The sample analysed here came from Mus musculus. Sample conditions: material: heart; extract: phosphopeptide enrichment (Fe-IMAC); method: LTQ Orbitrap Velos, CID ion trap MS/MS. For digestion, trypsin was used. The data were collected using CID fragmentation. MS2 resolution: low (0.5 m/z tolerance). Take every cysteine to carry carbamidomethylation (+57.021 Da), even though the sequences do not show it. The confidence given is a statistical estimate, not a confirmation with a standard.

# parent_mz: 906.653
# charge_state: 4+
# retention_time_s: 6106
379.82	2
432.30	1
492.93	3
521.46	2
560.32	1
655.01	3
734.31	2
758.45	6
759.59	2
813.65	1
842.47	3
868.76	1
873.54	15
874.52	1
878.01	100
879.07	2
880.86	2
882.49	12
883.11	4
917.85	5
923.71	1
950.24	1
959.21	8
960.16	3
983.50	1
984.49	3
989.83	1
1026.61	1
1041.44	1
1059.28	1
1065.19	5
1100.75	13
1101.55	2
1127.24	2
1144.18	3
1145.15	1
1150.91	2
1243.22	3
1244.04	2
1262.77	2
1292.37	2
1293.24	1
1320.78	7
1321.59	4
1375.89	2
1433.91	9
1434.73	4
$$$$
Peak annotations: y7 at 758.45, y9 +PE at 984.49, y9^2 at 492.93, y10^2 +G at 521.46, b19^2 at 1100.75, b20^2 +S at 1144.18, b22^2 +S[Phospho]E at 1292.37, b25^2 +GPE at 1433.91, b22-H3PO4^2 at 1243.22, parent-H3PO4^4 at 882.49, y7 iso1 at 759.59
Putative IDs:
* [Acetyl]-MEDVTLHIVERPYSGFPDASS[Phospho]EGPEPTQGEAR (prob. 0.40)
* [Acetyl]-MEDVTLHIVERPYSGFPDAS[Phospho]SEGPEPTQGEAR (prob. 0.40)
* [Acetyl]-MEDVTLHIVERPYS[Phospho]GFPDASSEGPEPTQGEAR (prob. 0.05)
* something unlisted (prob. 0.15)
Protein match: Caveolae-associated protein 1 (Cavin1, O54724); Protein positions: 1-32; Species: Mus musculus